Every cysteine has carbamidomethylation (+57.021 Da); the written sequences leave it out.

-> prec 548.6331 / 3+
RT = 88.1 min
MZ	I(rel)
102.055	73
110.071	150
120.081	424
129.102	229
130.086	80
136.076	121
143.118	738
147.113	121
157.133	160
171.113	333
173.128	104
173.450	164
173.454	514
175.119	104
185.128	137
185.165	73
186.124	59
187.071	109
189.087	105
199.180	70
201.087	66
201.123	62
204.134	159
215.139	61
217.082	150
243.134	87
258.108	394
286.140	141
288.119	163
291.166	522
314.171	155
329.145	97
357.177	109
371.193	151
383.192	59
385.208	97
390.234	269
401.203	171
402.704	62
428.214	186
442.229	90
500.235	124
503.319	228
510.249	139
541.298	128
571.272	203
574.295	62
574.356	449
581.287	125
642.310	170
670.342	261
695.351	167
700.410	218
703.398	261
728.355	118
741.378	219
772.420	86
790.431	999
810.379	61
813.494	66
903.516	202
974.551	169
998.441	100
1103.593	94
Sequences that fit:
- AVDAALEAISEALVSGK (confidence 0.99)
Theoretical neutral mass: 1642.8778 Da; Error: -0.2 ppm; Bond coverage: 15 of 16; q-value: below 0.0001; Organism: Sulfurospirillum multivorans; Order not shown by the fragments: A1-V2
Annotation: {"102.055": "immonium E", "129.102": "y1-H2O", "130.086": "y1-NH3", "143.118": "a2", "147.113": "y1", "157.133": "internal AL-CO", "171.113": "b2", "173.128": "internal IS-CO", "185.128": "internal AL", "186.124": "y2-H2O", "187.071": "internal DA", "189.087": "internal SE-CO", "201.087": "internal EA", "201.123": "internal IS", "204.134": "y2", "215.139": "internal LE-CO", "217.082": "internal SE", "243.134": "internal LE", "258.108": "internal DAA", "286.140": "b3", "288.119": "internal SEA", "291.166": "y3", "314.171": "internal ALE", "357.177": "b4", "371.193": "internal DAAL", "385.208": "internal AALE", "390.234": "y4", "401.203": "internal EAIS", "428.214": "b5", "503.319": "y5", "541.298": "b6", "574.356": "y6", "670.342": "b7", "703.398": "y7", "741.378": "b8", "772.420": "y8-H2O", "790.431": "y8", "903.516": "y9", "974.551": "y10", "1103.593": "y11"}

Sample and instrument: The study covers Sulfurospirillum multivorans and Sulfurospirillum cavolei NBRC 109482. Proteomics of Sulfurospirillum multivorans and Sulfurospirillum cavolei to study fermentative hydrogen production. Cells were grown on pyruvate alone (fermentation) or pyruvate with fumarate as electron acceptor (respiration), and their proteomes were compared to identify the hydrogenase and enzymes involved in fermentation. Experimental condition: material: cells; extract: crude extract, short SDS gel cleanup. The protease used was trypsin. Mass spectrometer: Orbitrap Fusion. Fragmentation method: HCD.